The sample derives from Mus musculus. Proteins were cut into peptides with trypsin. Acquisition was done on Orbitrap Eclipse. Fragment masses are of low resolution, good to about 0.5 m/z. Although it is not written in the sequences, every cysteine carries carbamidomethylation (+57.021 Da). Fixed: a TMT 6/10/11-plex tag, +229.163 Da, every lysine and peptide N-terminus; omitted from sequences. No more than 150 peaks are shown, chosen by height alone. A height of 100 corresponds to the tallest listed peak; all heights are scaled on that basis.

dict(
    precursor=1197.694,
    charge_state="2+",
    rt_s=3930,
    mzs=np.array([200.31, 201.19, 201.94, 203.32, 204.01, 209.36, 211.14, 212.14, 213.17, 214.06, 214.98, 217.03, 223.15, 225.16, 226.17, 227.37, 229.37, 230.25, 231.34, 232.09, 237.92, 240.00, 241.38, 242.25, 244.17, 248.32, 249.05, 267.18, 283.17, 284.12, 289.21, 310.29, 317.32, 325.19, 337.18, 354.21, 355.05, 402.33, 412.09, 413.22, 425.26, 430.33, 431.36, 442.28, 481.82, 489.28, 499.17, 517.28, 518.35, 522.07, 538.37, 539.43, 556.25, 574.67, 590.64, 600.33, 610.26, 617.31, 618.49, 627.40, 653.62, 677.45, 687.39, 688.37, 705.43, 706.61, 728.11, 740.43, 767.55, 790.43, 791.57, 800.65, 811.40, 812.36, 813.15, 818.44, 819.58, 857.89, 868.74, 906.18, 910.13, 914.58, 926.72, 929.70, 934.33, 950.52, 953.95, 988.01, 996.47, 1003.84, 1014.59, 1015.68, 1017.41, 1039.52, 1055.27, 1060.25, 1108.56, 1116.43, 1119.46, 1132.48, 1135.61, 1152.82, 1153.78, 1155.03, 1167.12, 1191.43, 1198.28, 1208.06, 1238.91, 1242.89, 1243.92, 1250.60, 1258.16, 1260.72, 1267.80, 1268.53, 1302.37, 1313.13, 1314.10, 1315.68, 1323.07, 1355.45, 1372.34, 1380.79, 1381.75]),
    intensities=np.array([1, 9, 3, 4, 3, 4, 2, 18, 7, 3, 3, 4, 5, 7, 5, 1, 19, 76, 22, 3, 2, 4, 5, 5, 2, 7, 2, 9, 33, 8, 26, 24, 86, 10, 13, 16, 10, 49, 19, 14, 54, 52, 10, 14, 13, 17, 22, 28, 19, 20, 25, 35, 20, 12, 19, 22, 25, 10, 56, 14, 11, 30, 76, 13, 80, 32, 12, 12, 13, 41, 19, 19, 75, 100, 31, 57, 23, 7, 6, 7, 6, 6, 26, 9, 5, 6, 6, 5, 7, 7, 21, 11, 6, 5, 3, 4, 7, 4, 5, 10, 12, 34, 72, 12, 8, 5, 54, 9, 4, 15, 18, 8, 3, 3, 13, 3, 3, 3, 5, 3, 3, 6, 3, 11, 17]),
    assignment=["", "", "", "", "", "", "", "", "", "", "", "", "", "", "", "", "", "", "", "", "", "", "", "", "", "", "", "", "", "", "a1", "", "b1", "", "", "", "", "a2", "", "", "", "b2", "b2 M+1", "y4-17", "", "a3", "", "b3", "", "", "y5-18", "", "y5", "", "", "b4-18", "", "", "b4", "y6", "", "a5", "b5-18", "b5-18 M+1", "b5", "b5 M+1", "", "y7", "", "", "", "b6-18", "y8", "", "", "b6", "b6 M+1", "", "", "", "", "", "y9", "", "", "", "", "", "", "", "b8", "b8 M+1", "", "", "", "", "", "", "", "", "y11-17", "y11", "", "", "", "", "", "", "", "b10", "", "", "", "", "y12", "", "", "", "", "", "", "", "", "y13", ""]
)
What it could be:
1. SISTSLPVLDLIDAIAPNAVR (99%)
Modifications: only the fixed ones
Formula: C104[13C]4H185N26[15N]O33
Explained intensity: 45%
Cleavages seen: 14 of 20
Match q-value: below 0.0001
Protein: Plastin-1 (Pls1, Q3V0K9)
Observed mass: 2393.373 Da
Order not fixed by the main ion series: P7-V8, P17-R21